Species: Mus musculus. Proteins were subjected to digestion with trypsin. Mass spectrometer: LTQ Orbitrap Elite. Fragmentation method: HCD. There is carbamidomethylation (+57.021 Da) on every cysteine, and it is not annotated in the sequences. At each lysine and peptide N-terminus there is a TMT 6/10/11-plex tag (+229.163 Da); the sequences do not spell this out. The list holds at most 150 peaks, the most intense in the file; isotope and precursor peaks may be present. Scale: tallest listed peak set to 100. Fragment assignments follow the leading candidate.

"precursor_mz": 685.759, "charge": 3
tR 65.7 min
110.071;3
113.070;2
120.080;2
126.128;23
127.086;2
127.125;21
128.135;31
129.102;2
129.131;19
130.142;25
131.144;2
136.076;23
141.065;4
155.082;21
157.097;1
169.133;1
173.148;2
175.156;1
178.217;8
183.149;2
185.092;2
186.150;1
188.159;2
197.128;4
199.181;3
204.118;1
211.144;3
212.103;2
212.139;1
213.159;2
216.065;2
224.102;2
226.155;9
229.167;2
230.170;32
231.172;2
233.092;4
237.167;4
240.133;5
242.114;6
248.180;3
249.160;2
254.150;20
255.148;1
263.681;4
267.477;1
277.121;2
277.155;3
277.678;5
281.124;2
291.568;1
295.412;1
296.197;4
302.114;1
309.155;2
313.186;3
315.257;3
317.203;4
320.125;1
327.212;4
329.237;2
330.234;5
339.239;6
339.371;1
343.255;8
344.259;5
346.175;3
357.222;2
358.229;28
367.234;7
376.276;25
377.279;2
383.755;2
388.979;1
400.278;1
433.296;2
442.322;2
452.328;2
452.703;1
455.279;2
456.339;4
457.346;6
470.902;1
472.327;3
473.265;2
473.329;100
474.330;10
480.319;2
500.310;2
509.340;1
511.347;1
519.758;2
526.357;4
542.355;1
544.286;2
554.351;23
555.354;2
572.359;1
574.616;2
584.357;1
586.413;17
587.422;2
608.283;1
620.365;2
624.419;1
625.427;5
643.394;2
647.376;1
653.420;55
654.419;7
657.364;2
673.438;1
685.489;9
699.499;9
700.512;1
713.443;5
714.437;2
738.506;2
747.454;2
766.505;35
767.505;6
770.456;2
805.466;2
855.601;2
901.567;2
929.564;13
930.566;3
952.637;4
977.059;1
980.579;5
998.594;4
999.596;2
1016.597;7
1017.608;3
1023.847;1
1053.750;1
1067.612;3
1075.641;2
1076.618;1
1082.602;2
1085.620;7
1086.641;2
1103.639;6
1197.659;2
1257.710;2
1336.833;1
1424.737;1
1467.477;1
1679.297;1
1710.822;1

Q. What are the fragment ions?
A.
y1	376.276
y2	473.329
y2²⁺	237.167
y3	586.413
y4	699.499
y7	952.637
b1	358.229
b2	455.279
b3	554.351
b4	653.420
b5	766.505
b6	929.564
b7	1016.597
b8	1103.639
b10	1257.710
b7-H2O	998.594
b8-H2O	1085.620
a1	330.234
a3	526.357
a4	625.427
a5	738.506
a6	901.567
a8	1075.641
PG-CO internal	127.086
GV-CO internal	129.102
PG internal	155.082
GV internal	157.097
PV-CO internal	169.133
LP-CO internal	183.149
SP internal	185.092
PV internal	197.128
LP internal	211.144
VI internal	213.159
SPG-H2O internal	224.102
SPG internal	242.114
IY-CO internal	249.160
PGV internal	254.150
IY internal	277.155
PVV internal	296.197
PGVI internal	367.234
PGVIL internal	480.319
Y immonium	136.076
intact tag	230.170
tag reporter	126.128
tag reporter	127.125
tag reporter	128.135
tag reporter	129.131
tag reporter	130.142
tag reporter	131.144
intact tag 13C	231.172
y1 13C	377.279
y2 13C	474.330
b3 13C	555.354
y3 13C	587.422
b4 13C	654.419
b5 13C	767.505
b6 13C	930.566
b7-H2O 13C	999.596
b7 13C	1017.608

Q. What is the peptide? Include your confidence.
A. QPVVIYSSPGVILPK
Confidence: firm, 99%

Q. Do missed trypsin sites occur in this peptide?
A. Missed sites: 0.

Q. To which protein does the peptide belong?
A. Carnitine O-acetyltransferase (Crat, P47934), residues 112 to 126.